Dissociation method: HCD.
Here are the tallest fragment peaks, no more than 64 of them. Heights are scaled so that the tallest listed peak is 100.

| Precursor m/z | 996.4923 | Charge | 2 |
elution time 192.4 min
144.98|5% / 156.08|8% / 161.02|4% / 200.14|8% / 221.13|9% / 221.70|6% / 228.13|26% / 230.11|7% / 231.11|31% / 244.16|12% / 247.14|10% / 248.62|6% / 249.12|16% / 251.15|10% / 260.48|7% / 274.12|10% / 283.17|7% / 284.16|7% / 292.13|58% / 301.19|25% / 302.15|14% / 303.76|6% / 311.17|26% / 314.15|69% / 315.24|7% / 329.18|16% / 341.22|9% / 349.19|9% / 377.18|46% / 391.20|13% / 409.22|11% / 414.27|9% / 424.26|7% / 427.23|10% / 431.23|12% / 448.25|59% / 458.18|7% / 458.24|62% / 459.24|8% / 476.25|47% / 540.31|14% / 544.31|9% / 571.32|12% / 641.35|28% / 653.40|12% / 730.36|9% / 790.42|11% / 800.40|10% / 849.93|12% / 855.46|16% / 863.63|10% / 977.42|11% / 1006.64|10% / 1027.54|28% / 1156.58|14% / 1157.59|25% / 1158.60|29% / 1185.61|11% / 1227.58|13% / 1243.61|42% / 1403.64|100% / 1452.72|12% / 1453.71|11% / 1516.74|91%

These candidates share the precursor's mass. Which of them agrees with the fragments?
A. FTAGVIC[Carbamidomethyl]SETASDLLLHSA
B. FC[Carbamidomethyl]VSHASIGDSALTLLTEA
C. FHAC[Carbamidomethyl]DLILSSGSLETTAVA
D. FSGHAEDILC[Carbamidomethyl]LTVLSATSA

Option A: FTAGVIC[Carbamidomethyl]SETASDLLLHSA. Ion matches (b and y): 13 for A, 0 for B, 0 for C and 1 for D.

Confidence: confident, 99%
Identified fragments: 221.13 (a2), 228.13 (AGV internal), 230.11 (TAG internal), 231.11 (b2-H2O), 249.12 (b2), 251.15 (LH internal), 274.12 (IC[Carbamidomethyl] internal), 302.15 (b3-H2O), 314.15 (y3), 329.18 (TAGV internal), 341.22 (AGVI internal), 349.19 (a4), 377.18 (b4), 409.22 (y4-H2O), 427.23 (y4), 448.25 (a5), 458.24 (b5-H2O), 476.25 (b5), 540.31 (y5), 571.32 (b6-H2O), 653.40 (y6), 855.46 (y8), 1027.54 (y10), 1156.58 (y11), 1243.61 (y12), 1403.64 (y13), 1516.74 (y14)